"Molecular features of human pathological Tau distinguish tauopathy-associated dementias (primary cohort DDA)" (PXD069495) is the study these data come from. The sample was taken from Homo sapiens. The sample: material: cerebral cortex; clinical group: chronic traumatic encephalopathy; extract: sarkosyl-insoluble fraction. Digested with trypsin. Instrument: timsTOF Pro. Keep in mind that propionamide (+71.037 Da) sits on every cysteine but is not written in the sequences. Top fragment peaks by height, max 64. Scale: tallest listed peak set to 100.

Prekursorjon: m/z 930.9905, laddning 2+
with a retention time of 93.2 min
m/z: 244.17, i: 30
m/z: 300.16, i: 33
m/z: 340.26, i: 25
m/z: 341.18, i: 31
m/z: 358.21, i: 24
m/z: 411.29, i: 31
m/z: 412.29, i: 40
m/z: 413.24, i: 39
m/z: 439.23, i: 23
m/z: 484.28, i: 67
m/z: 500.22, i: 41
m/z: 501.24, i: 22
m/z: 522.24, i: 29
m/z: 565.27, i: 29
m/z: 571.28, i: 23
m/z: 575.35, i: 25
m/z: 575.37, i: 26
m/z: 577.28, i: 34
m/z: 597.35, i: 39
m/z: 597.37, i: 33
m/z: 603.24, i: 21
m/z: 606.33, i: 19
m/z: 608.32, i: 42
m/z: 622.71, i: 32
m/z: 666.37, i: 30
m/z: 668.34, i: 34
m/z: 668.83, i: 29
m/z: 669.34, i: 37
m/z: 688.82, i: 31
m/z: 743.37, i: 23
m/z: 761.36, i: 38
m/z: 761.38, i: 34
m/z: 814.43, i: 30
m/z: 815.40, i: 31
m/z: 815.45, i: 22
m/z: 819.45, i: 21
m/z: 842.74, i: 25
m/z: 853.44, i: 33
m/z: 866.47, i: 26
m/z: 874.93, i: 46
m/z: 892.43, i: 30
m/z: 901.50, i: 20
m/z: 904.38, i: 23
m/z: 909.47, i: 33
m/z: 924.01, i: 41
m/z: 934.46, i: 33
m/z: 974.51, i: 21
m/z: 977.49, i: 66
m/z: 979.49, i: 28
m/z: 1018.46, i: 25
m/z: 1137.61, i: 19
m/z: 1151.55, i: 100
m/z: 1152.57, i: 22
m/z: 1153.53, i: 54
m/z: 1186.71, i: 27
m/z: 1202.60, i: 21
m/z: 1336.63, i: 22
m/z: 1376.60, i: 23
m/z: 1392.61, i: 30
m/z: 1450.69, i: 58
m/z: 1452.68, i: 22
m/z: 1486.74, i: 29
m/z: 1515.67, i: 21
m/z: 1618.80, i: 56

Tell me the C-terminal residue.
K, that is, lysine.

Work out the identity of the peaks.
244.17: y2 | 358.21: y3 | 606.33: y5 | 743.37: y6 | 814.43: y7 | 977.49: y8 | 1151.55: y9 | 668.34: y11 2+ | 1450.69: y12 | 761.36: y13 2+ | 340.26: b3 | 411.29: b4 | 597.37: b6 | 341.18: y3-NH3 | 866.47: b8-H2O | 300.16: internal LAD | 413.24: internal ILAD | 522.24: internal ALCY

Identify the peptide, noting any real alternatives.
{"LILADALCYAHTFNPK": 0.99}

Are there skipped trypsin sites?
Count: 0.

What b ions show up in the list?
b3, b4 and b6.

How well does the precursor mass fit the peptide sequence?
The m/z calculates to 930.9875, so the error is +3.3 ppm.